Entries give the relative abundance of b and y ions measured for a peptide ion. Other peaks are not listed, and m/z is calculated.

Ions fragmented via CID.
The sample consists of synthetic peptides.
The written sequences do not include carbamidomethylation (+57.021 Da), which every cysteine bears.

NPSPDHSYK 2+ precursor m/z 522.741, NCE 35
-----
212.10  210 <b2>,
299.14  70 <b3>,
310.18  40 <y2>,
368.16  20 <b7++>,
373.68  20 <y6++>,
397.21  50 <y3>,
417.19  1000 <y7++>,
449.69  20 <b8++>,
465.72  780 <y8++>,
511.21  90 <b5>,
534.27  110 <y4>,
648.27  40 <b6>,
649.29  30 <y5>,
735.31  30 <b7>,
746.35  640 <y6>,
833.38  210 <y7>,
898.37  60 <b8>,
930.43  20 <y8>
-----

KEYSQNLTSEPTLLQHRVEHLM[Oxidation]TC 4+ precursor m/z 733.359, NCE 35
-----
280.10  20 <y2>,
375.67  30 <b6++>,
421.21  30 <b3>,
427.13  10 <y3>,
432.22  60 <b7++>,
482.74  110 <b8++>,
508.24  50 <b4>,
518.26  10 <y12+++>,
526.26  20 <b9++>,
584.30  240 <y14+++>,
590.78  50 <b10++>,
627.31  30 <y15+++>,
636.30  50 <b5>,
639.30  10 <b11++>,
656.32  70 <y16+++>,
663.81  20 <y10++>,
676.02  20 <b17+++>,
677.27  20 <y5>,
689.83  110 <b12++>,
709.04  30 <b18+++>,
720.35  90 <y11++>,
750.34  100 <b6>,
752.05  20 <b19+++>,
776.89  30 <y12++>,
802.91  10 <b14++>,
808.40  10 <y20+++>,
827.41  50 <y13++>,
835.43  30 <b21+++>,
863.43  80 <b7>,
866.94  100 <b15++>,
875.94  1000 <y14++>,
884.45  110 <b22+++>,
891.76  10 <y22+++>,
905.39  20 <y7>,
918.13  60 <b23+++>,
935.47  60 <b16++>,
940.46  110 <y15++>,
964.47  60 <b8>,
983.98  440 <y16++>,
1034.50  430 <y17++>,
1051.51  20 <b9>,
1091.04  30 <y18++>,
1180.55  50 <b10>
-----

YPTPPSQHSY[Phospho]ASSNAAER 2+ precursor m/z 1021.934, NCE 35
-----
446.24  10 <y4>,
636.75  20 <y11++>,
643.31  10 <b6>,
647.31  20 <y6>,
734.34  20 <y7>,
744.30  30 <y13++>,
771.37  20 <b7>,
792.83  260 <y14++>,
805.38  30 <y8>,
834.84  10 <b15++>,
841.35  1000 <y15++>,
870.36  20 <b16++>,
891.88  310 <y16++>,
908.43  30 <b8>,
940.40  30 <y17++>,
995.46  20 <b9>,
1048.41  20 <y9>,
1135.44  60 <y10>,
1272.50  70 <y11>,
1309.52  10 <b11>,
1487.59  30 <y13>,
1584.64  30 <y14>,
1681.70  20 <y15>,
1782.74  10 <y16>
-----

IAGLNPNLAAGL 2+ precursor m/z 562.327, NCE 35
-----
189.12  437 <y2>,
242.15  42 <b3>,
260.16  333 <y3>,
331.20  167 <y4>,
355.23  83 <b4>,
444.28  83 <y5>,
469.28  708 <b5>,
655.38  875 <y7>,
680.37  83 <b7>,
769.42  167 <y8>,
793.46  396 <b8>,
864.49  646 <b9>,
935.53  1000 <b10>,
992.55  521 <b11>,
1010.56  42 <y11>
-----

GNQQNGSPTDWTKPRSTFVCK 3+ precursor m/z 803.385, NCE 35
-----
300.13  40 <b3>,
307.14  40 <y2>,
406.21  10 <y3>,
428.19  40 <b4>,
449.23  10 <y7++>,
497.76  200 <y8++>,
542.23  50 <b5>,
553.28  10 <y4>,
561.81  60 <y9++>,
599.25  30 <b6>,
612.33  60 <y10++>,
654.33  30 <y5>,
686.29  40 <b7>,
705.37  350 <y11++>,
707.82  40 <b13++>,
741.36  830 <y6>,
756.35  20 <b14++>,
762.89  270 <y12++>,
783.34  120 <b8>,
813.41  20 <y13++>,
861.94  1000 <y14++>,
884.39  10 <b9>,
897.46  30 <y7>,
905.45  270 <y15++>,
928.44  10 <b17++>,
933.96  830 <y16++>,
990.98  970 <y17++>,
994.51  80 <y8>,
999.41  90 <b10>,
1001.97  50 <b18++>,
1051.51  140 <b19++>,
1055.01  330 <y18++>,
1119.04  30 <y19++>,
1122.61  60 <y9>,
1131.52  60 <b20++>,
1286.54  20 <b12>,
1409.74  20 <y11>,
1414.63  20 <b13>
-----

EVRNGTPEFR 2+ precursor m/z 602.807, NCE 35
-----
175.12  30 <y1>,
278.65  30 <b5++>,
322.19  580 <y2>,
385.22  40 <b3>,
442.22  10 <b8++>,
451.23  10 <y3>,
488.75  110 <y8++>,
499.26  20 <b4>,
538.29  1000 <y9++>,
548.28  110 <y4>,
556.28  10 <b5>,
649.33  20 <y5>,
657.33  50 <b6>,
706.35  50 <y6>,
754.38  80 <b7>,
820.39  70 <y7>,
883.43  610 <b8>,
1030.50  60 <b9>,
1075.56  20 <y9>
-----

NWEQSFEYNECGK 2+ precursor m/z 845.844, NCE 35
-----
301.13  260 <b2>,
364.16  120 <y3>,
430.17  250 <b3>,
493.21  140 <y4>,
523.72  20 <y8++>,
558.23  150 <b4>,
567.23  20 <y9++>,
607.25  520 <y5>,
631.26  20 <y10++>,
645.26  180 <b5>,
695.78  40 <y11++>,
770.31  680 <y6>,
788.82  220 <y12++>,
792.33  170 <b6>,
899.36  760 <y7>,
921.37  230 <b7>,
1046.42  610 <y8>,
1084.44  180 <b8>,
1133.46  1000 <y9>,
1198.48  90 <b9>,
1261.52  740 <y10>,
1327.52  150 <b10>,
1390.56  870 <y11>,
1487.55  80 <b11>,
1544.57  50 <b12>
-----